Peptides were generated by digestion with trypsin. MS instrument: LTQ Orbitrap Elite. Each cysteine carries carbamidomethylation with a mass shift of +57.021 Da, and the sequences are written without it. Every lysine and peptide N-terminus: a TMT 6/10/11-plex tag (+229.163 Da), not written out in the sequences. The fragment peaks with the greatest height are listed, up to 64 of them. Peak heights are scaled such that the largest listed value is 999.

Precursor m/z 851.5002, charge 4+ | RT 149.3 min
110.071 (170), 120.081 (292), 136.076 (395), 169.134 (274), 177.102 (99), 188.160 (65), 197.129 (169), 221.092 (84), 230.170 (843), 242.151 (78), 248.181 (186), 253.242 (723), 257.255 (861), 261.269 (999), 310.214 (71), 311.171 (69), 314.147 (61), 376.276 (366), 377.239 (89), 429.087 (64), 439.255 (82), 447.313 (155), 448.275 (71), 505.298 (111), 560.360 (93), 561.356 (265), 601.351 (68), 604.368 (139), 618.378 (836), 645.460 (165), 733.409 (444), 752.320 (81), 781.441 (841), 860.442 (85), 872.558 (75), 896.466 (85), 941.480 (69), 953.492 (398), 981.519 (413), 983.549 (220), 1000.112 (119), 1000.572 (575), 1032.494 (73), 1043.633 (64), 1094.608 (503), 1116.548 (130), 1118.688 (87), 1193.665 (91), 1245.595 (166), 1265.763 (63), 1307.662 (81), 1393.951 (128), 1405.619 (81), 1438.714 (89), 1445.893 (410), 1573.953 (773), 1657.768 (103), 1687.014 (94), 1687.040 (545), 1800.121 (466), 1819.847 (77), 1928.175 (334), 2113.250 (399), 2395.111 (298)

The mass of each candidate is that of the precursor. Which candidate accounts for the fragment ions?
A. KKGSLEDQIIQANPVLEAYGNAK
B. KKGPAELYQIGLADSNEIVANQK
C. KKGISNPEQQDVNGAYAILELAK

KKGSLEDQIIQANPVLEAYGNAK, labeled A. b and y ions matched: 15 for A, 2 for B and 2 for C.

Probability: 0.99
Peak annotations: 230.170 [cleaved tag]; 781.441 [y5]; 618.378 [y4]; 1573.953 [b8]; 1687.040 [b9]; 1094.608 [y8]; 1800.121 [b10]; 981.519 [y7]; 1445.893 [b7]; 2113.250 [b13]; 136.076 [Imm-Y]; 376.276 [y1]; 1928.175 [b11]; 169.134 [internal PV-CO]; 561.356 [y3]; 197.129 [internal PV]; 447.313 [y2]; 1000.112 [b12 2+]; 1193.665 [y9]; 221.092 [internal YG]; 439.255 [internal PVLE]; 242.151 [internal QI]; 310.214 [internal PVL]; 311.171 [internal NPV]; 601.351 [y4-NH3]; 314.147 [internal QAN]